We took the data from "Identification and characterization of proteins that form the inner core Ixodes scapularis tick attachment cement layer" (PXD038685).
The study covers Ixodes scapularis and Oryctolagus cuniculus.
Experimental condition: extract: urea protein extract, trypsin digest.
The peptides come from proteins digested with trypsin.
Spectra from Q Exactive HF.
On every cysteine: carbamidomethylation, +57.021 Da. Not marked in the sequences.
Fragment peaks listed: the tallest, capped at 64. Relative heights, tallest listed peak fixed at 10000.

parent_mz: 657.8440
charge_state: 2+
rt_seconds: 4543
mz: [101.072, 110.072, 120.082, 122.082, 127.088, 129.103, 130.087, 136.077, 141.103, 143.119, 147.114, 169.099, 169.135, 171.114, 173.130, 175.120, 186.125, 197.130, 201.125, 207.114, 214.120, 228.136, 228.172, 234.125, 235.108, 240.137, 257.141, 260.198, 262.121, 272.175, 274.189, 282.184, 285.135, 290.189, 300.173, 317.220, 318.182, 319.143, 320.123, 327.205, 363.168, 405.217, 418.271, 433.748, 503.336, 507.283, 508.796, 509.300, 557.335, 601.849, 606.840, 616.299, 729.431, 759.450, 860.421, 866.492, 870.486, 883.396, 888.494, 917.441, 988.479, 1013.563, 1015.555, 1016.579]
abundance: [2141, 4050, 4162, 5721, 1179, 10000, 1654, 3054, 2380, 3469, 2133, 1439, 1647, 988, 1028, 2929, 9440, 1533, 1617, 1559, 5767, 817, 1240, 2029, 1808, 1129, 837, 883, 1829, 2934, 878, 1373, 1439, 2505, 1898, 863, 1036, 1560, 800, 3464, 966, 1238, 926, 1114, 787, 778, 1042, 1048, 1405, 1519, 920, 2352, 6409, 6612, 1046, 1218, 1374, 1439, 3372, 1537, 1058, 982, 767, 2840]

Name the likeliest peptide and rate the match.
NVLAGPFPEENK 99%

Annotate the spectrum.
m/z 147.114: y1
m/z 616.299: y5
m/z 860.421: y7
m/z 917.441: y8
m/z 988.479: y9
m/z 214.120: b2
m/z 327.205: b3
m/z 129.103: y1-H2O
m/z 130.087: y1-NH3
m/z 186.125: a2
m/z 120.082: imm. F
Probable second peptide in the scan: ISVKEPMLTGIK [z=2] - b2 201.125, y2 260.198, y3 317.220, y4 418.271, b5 557.335, y7 759.450, y8 888.494